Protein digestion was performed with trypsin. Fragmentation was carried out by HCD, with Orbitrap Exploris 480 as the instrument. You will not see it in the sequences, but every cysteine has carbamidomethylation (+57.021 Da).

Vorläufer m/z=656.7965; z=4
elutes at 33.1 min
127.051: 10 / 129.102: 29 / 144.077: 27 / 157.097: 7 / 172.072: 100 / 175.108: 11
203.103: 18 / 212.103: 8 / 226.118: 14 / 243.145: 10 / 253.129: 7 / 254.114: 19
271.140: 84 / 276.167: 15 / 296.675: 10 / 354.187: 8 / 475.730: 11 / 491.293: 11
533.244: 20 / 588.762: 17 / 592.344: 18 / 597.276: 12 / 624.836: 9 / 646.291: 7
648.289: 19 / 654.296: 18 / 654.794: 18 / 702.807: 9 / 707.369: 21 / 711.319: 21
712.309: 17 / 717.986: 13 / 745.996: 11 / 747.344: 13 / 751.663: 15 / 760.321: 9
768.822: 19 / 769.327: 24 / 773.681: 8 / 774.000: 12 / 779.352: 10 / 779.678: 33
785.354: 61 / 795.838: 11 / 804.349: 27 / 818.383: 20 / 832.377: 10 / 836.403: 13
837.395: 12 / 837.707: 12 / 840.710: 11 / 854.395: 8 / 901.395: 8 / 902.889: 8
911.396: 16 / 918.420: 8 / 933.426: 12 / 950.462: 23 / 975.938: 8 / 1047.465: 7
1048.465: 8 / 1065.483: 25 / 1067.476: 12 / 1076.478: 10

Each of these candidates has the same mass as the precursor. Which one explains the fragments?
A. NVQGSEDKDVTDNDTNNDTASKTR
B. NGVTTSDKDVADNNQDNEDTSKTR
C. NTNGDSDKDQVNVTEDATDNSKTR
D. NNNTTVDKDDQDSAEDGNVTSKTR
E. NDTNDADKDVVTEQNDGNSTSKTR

(B)
The number of matched b and y ions is 4 for A, 25 for B, 3 for C, 6 for D and 5 for E.

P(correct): 99%
Peaks accounted for: int. GV-CO at 129.102, a2 at 144.077, int. GV at 157.097, b2 at 172.072, int. TT-CO at 175.108, int. TT at 203.103, a3 at 243.145, b3-H2O at 253.129, b3-NH3 at 254.114, b3 at 271.140, y2 at 276.167, y5++ at 296.675, y6++ at 354.187, y8++ at 475.730, y4 at 491.293, y9++ at 533.244, y10-NH3++ at 588.762, y5 at 592.344, y10++ at 597.276, y11++ at 654.296, y11++ isotope at 654.794, y12-NH3++ at 702.807, y6 at 707.369, y12++ at 711.319, y19+++ at 717.986, y20+++ at 751.663, y13-NH3++ at 760.321, y13++ at 768.822, y13++ isotope at 769.327, y21+++ at 785.354, y14-NH3++ at 795.838, y14++ at 804.349, y22+++ at 818.383, y7 at 836.403, b9-NH3 at 901.395, y16-NH3++ at 902.889, y16++ at 911.396, b9 at 918.420, y8-NH3 at 933.426, y8 at 950.462, y9-H2O at 1047.465, y9-NH3 at 1048.465, y9 at 1065.483, y19-H2O++ at 1067.476, y19++ at 1076.478